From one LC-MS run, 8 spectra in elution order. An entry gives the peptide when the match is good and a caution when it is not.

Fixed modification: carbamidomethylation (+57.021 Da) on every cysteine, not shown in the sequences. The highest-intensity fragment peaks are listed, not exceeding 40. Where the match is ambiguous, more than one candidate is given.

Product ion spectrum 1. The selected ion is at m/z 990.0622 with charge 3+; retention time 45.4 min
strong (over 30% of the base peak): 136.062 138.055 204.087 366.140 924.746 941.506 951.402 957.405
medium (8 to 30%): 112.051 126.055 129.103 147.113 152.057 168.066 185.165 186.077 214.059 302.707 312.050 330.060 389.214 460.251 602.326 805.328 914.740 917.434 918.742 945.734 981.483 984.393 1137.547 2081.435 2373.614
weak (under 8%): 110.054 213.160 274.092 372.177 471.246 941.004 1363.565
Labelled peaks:
m/z 957.405: precursor-H3PO4+++
m/z 984.393: precursor-NH3+++
m/z 129.103: y1-H2O
m/z 917.434: y11
m/z 147.113: y1
m/z 460.251: y6
m/z 389.214: y5
m/z 185.165: a2
m/z 602.326: y8
m/z 213.160: b2
Interpretation: LVEDERSDREETES[+79.9663]S[+79.9663]EGEEAAAGGGAK (confidence 0.20); or LVEDERS[+79.9663]DREETES[+79.9663]SEGEEAAAGGGAK (confidence 0.10); or LVEDERSDREET[+79.9663]ESS[+79.9663]EGEEAAAGGGAK (confidence 0.05); or LVEDERS[+79.9663]DREETESS[+79.9663]EGEEAAAGGGAK (confidence 0.05)

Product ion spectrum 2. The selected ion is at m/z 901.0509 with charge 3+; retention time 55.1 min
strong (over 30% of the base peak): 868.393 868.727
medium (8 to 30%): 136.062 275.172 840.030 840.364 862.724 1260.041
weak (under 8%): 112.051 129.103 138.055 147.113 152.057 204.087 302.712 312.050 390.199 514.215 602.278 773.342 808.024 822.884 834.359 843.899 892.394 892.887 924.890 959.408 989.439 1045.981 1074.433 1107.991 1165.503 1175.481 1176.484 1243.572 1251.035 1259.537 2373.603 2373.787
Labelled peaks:
m/z 868.393: precursor-H3PO4+++
m/z 275.172: y3
m/z 959.408: y10
m/z 129.103: y1-H2O
m/z 602.278: y6
m/z 390.199: y4
m/z 773.342: y8
m/z 822.884: b15-H3PO4++
m/z 1074.433: y11
m/z 1176.484: y12 isotope
m/z 147.113: y1
m/z 514.215: b5-H3PO4
m/z 1175.481: y12
m/z 924.890: y18++
m/z 1243.572: b11-H3PO4
Interpretation: LS[+79.9663]TDDLKTEEEGKTDGEGNPDDGAK (confidence 0.50); or LST[+79.9663]DDLKTEEEGKTDGEGNPDDGAK (confidence 0.40)

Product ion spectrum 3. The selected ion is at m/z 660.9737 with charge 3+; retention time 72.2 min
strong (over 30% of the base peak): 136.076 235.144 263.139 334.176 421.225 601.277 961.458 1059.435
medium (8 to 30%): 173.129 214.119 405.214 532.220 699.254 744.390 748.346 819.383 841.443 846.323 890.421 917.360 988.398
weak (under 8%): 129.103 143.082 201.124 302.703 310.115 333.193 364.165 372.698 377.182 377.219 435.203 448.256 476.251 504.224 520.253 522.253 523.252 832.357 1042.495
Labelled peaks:
m/z 421.225: y8++
m/z 841.443: y8
m/z 744.390: y7
m/z 1042.495: b10-H3PO4
m/z 520.253: b5
m/z 201.124: y2-NH3
m/z 372.698: y7++
m/z 504.224: b9-H2O++
m/z 129.103: y1-H2O
Interpretation: IPHGDPQS[+79.9663]LDPPEVSNAK (confidence 0.60)

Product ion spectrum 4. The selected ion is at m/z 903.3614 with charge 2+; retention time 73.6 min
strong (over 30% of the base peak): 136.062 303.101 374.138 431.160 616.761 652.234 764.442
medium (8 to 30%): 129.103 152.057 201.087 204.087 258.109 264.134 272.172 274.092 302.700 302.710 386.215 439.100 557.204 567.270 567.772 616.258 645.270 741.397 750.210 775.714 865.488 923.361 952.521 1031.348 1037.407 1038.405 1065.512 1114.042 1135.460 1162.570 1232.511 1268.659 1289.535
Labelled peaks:
m/z 303.101: b2
m/z 616.761: y12++ isotope
m/z 431.160: b4
m/z 374.138: b3
m/z 616.258: y12++
m/z 567.772: y12-H3PO4++ isotope
m/z 258.109: internal EAG
m/z 567.270: y12-H3PO4++
m/z 1038.405: y10 isotope
m/z 386.215: y3
m/z 1037.407: y10
m/z 923.361: y8
m/z 557.204: b6-H2O
Interpretation: [+42.0106]-MEAGSGPPGGPGSES[+79.9663]PNR (confidence 0.80); or [+42.0106]-MEAGSGPPGGPGS[+79.9663]ESPNR (confidence 0.10)

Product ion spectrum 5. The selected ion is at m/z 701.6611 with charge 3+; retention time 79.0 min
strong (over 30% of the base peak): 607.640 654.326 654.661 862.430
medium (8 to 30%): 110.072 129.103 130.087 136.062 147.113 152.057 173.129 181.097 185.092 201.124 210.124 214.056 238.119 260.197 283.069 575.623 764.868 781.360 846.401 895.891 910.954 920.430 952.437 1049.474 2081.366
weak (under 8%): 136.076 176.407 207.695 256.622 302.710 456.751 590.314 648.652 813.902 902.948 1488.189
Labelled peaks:
m/z 862.430: y16++
m/z 607.640: y17+++
m/z 260.197: y2
m/z 910.954: y17++
m/z 185.092: b2-H3PO4
m/z 129.103: y1-H2O
m/z 147.113: y1
m/z 920.430: y9
m/z 130.087: y1-NH3
m/z 110.072: immonium H
m/z 1049.474: y10
m/z 283.069: b2
m/z 813.902: y15++
m/z 590.314: y6
Interpretation: TT[+79.9663]PPVEVLHENESGGSEIK (confidence 0.70); or T[+79.9663]TPPVEVLHENESGGSEIK (confidence 0.20)

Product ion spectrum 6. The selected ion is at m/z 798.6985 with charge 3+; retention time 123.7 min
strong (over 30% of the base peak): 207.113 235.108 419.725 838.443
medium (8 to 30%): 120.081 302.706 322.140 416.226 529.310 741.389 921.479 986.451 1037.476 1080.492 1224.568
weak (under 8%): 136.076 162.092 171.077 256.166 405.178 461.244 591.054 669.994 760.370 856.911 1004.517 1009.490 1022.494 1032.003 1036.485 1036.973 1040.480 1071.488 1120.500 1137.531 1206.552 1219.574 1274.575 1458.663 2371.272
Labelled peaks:
m/z 207.113: a2
m/z 838.443: y8
m/z 235.108: b2
m/z 419.725: y8++
m/z 529.310: y5
m/z 416.226: y4
m/z 1080.492: y20++
m/z 120.081: immonium F
m/z 921.479: y9-H3PO4
m/z 741.389: y7
m/z 986.451: y18++
m/z 1037.476: y19++ isotope
m/z 322.140: b3
m/z 461.244: y9-H3PO4++
m/z 405.178: b4-H2O
m/z 1120.500: y10
m/z 1458.663: b14-H3PO4
m/z 856.911: y15++
m/z 1219.574: y11
m/z 1274.575: b12
m/z 1071.488: y20-H2O++
m/z 1036.973: y19++
Interpretation: SFSTGSDLGHWVTT[+79.9663]PPDIPGSR (confidence 0.98)
Modifications: phosphorylation on T14 | Calculated mass: 2393.0689 Da | Precursor error: +2.0 ppm | Intensity explained: 78%

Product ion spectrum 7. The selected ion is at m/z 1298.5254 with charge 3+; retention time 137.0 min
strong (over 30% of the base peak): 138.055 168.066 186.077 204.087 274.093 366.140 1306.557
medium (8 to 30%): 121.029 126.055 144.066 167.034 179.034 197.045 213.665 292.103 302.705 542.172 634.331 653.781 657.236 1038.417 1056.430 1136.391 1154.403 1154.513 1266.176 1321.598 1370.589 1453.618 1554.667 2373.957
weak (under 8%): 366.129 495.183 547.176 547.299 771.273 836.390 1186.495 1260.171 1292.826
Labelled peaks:
m/z 1306.557: y11
m/z 1370.589: y24++
m/z 1056.430: b11-H3PO4
m/z 1321.598: y24-H3PO4++
m/z 1154.513: y20++
m/z 1554.667: y13
m/z 634.331: y5
m/z 1453.618: y12
m/z 653.781: y11++
m/z 1136.391: b11-H2O
m/z 1154.403: b11
m/z 547.299: y4
m/z 836.390: y7
m/z 366.129: b3
Interpretation: DYSPGDS[+79.9663]PPGTPPAS[+79.9663]PPSSAWQTFPEEDSDSPQFR (confidence 0.80)

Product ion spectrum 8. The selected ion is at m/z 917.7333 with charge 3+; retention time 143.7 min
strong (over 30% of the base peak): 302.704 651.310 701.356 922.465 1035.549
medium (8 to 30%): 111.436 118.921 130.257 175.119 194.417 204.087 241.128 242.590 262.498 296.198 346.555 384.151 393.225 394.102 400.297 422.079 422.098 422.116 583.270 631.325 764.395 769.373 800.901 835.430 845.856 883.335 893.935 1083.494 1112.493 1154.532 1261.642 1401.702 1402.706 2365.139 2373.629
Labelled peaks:
m/z 922.465: y8
m/z 651.310: y5
m/z 701.356: y13-H3PO4++
m/z 1035.549: y9
m/z 1261.642: y11
m/z 835.430: y7
m/z 764.395: y6
m/z 769.373: b8-H3PO4
m/z 175.119: y1
m/z 1083.494: b12-H3PO4
m/z 631.325: y11++
m/z 393.225: y3
m/z 1402.706: y13-H3PO4 isotope
m/z 1154.532: b13-H3PO4
m/z 394.102: internal S[+79.9663]PE
m/z 296.198: b3-H3PO4
m/z 893.935: y18-H3PO4++
m/z 800.901: y16-H3PO4++
m/z 1401.702: y13-H3PO4
Interpretation: LS[+79.9663]LESEGAGEGAAAS[+79.9663]PELSALEEAFR (confidence 0.60); or LSLES[+79.9663]EGAGEGAAAS[+79.9663]PELSALEEAFR (confidence 0.40)

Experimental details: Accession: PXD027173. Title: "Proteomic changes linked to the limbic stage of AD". Species of origin: Homo sapiens. Recorded for this sample: material: brain tissue, hippocampal formation; clinical group: Alzheimer's disease (Braak stage III-IV); extract: Fe(III)-IMAC phosphopeptide enrichment. The proteins were cleaved with trypsin. Run on Q Exactive HF, fragmented with HCD.